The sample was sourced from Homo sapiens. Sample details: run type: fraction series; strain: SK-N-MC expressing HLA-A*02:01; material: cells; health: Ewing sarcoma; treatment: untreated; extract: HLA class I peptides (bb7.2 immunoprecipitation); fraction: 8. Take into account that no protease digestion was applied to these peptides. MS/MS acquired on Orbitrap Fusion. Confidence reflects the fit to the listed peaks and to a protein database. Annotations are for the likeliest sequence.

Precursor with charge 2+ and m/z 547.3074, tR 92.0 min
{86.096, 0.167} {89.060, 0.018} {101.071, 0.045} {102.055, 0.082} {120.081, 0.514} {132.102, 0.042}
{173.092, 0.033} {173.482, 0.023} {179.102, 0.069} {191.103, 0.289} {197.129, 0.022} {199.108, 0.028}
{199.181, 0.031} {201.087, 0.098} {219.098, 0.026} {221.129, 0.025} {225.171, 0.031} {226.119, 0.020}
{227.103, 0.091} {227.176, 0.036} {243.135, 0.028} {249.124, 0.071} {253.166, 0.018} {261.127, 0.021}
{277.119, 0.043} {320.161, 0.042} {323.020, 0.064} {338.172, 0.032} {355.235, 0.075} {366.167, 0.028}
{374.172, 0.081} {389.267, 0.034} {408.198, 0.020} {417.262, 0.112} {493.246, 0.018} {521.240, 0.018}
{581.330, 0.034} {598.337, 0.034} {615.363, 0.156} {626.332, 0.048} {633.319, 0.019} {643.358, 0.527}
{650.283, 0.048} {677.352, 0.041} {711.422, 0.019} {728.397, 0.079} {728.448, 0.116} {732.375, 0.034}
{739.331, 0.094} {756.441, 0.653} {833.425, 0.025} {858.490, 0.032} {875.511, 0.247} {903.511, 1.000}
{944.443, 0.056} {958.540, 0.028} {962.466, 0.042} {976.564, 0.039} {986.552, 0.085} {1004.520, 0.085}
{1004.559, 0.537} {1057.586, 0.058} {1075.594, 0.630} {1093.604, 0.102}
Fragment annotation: y2 +TA (191.103); y3 +F (338.172); y6 +PEL (677.352); b3 +RLF (417.262); b5 +PE (643.358); b6 +L (756.441); b7 +F (903.511); b8 +T (1004.559); y2-H2O (173.092); y3-H2O (320.161); b2-NH3 (253.166); b5-NH3 (626.332); b8-H2O (986.552); a3 (389.267); a5 (615.363); a6 (728.448); a7 (875.511); a8 (976.564); p (1093.604); internal PE-CO (199.108); internal FT-CO (221.129); internal PE (227.103); internal EL (243.135); internal FT (249.124); internal FPE (374.172); immonium L/I (86.096); immonium E (102.055); immonium F (120.081)
Likeliest peptide: RLFPELFTA 99%
Elemental formula: C53H80N12O13; Theoretical neutral mass: 1092.5968 Da; Error: +3.2 ppm; Intensity explained: 72%; Protein: BEN domain-containing protein 3 (BEND3, Q5T5X7); Location: 746-754; Measured neutral mass: 1092.600 Da